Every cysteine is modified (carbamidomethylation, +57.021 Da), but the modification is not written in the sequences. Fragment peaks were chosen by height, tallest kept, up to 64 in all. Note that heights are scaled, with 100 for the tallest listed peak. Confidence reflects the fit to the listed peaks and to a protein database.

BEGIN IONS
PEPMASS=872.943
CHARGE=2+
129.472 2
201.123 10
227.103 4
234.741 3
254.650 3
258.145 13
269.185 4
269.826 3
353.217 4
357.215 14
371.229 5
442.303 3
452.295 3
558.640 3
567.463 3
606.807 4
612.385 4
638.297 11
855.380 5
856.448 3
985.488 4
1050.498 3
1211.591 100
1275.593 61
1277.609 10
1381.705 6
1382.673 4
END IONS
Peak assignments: 201.12 b(2), 227.10 internal PE, 258.15 internal TVG, 357.22 b(4), 371.23 internal TVGL, 452.30 b(5)-H2O, 612.39 y(6)-CH4SO, 638.30 y(11)++, 1211.59 b(12), 1275.59 y(11), 1381.71 y(13)-CH4SO
Putative peptide: VTVGLPEEEDAALVM(+15.99)R (0.90)
Modifications: oxidation on M15
Elemental formula: C74H125N19O27S
Calculated monoisotopic mass: 1743.8713 Da
Matched intensity: 79%
Cleavages seen: 4 of 15
Observed mass: 1743.871 Da
Residues whose order the peaks leave open: V1-T2, V3-G4, P6-A12, L13-R16

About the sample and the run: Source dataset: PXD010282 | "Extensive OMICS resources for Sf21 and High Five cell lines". The study's record names Spodoptera frugiperda and Trichoplusia ni. The sample: strain: High Five; material: cells; extract: tryptic peptides, high pH reversed-phase prefractionated; method: MaxQuant Andromeda peak list, HCD FTMS. Cleaved with trypsin. Multiply charged fragments may be listed at their singly charged m/z, since the data were charge-deconvoluted.